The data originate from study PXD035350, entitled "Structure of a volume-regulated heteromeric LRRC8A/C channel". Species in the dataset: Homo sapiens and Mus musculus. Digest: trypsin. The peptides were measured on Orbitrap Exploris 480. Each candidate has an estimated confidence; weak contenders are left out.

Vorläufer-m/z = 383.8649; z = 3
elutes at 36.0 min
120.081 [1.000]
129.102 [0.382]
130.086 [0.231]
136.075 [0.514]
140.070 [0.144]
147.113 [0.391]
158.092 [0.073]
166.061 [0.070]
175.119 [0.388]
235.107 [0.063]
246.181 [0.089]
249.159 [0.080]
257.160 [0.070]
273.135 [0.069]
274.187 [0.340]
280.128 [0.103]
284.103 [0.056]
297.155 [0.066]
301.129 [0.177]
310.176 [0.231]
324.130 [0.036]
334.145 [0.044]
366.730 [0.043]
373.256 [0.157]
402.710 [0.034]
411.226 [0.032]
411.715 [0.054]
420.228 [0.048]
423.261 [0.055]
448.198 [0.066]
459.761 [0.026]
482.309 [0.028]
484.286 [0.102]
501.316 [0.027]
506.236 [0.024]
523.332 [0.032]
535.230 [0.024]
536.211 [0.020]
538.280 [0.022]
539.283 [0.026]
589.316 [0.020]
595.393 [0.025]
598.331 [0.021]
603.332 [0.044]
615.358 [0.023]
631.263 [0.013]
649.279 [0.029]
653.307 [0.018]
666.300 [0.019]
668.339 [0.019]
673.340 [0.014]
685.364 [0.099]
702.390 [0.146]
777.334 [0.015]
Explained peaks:
175.119 y1
274.187 y2
373.256 y3
501.316 y4
615.358 y5
702.390 y6
420.228 y7++
448.198 b3
535.230 b4
649.279 b5
777.334 b6
158.092 y1-NH3
257.160 y2-NH3
484.286 y4-NH3
598.331 y5-NH3
685.364 y6-NH3
411.226 y7-H2O++
411.715 y7-NH3++
631.263 b5-H2O
273.135 int(YH-CO)
301.129 int(YH)
120.081 F immonium
136.075 Y immonium
Peptide: FYHSNQVVR - 0.99
Error: +0.2 ppm | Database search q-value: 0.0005 | Precursor neutral mass: 1148.573 Da | Stretches of unproven order: F1-Y2